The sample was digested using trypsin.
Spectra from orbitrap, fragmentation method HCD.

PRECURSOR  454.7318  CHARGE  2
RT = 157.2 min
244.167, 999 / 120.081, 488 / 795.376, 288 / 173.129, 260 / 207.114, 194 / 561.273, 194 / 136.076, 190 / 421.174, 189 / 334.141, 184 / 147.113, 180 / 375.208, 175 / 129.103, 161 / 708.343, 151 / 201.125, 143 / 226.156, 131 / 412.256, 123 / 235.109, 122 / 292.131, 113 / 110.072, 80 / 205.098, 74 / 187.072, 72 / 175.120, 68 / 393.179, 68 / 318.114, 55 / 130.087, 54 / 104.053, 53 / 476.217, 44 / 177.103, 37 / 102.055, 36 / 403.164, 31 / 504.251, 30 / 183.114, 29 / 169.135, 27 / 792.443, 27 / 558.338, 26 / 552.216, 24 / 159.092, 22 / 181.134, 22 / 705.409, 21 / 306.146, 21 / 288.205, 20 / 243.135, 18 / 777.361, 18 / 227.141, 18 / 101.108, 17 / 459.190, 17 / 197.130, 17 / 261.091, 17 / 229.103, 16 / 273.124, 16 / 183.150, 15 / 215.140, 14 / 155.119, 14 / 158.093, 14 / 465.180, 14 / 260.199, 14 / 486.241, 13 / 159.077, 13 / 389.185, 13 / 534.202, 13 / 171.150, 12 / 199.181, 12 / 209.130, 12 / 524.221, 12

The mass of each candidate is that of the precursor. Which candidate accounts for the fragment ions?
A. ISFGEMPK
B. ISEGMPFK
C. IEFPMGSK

ISFGEMPK, choice A. A count of matched b and y ions gives 8 for A, 4 for B and 3 for C.

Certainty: secure, 99%
Marked peaks: 147.113 y1, 244.167 y2, 375.208 y3, 504.251 y4, 561.273 y5, 708.343 y6, 795.376 y7, 201.125 b2, 129.103 y1-H2O, 130.087 y1-NH3, 226.156 y2-H2O, 227.141 y2-NH3, 486.241 y4-H2O, 777.361 y7-H2O, 389.185 y7-H2O^2+, 183.114 b2-H2O, 173.129 a2, 159.077 int. GE-CO, 177.103 int. FG-CO, 187.072 int. GE, 205.098 int. FG, 207.114 int. SF-CO, 229.103 int. MP, 235.109 int. SF, 261.091 int. EM, 292.131 int. SFG, 318.114 int. GEM, 334.141 int. FGE, 421.174 int. SFGE, 465.180 int. FGEM, 101.108 immonium K, 102.055 immonium E, 104.053 immonium M, 120.081 immonium F